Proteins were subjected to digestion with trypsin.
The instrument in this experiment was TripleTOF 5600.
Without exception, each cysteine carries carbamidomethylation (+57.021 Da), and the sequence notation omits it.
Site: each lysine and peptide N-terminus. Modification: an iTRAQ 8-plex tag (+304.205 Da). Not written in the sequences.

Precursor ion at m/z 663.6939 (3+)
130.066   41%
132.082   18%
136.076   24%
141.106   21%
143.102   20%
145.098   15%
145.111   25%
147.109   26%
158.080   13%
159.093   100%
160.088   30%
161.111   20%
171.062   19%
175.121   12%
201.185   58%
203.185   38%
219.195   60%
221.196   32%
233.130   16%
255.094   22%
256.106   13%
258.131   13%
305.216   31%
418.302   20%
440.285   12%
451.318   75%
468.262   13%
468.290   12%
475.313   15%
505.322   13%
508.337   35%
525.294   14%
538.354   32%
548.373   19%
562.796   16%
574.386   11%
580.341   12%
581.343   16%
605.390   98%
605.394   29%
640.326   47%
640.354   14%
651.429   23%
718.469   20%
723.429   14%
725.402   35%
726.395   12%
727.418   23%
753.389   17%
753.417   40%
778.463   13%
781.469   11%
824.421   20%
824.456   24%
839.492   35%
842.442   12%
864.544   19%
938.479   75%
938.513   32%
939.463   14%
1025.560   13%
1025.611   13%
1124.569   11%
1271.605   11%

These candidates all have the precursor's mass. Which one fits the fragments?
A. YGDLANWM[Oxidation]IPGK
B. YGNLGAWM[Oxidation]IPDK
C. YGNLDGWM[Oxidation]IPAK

YGDLANWM[Oxidation]IPGK, candidate A.

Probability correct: 99%
Peak assignments:
159.093  immonium W
451.318  y1
938.479  b6
640.326  b3
753.417  b4
508.337  y2
605.394  y3
136.076  immonium Y
824.456  b5
718.469  y4
525.294  b2
440.285  a1
1124.569  b7
1271.605  b8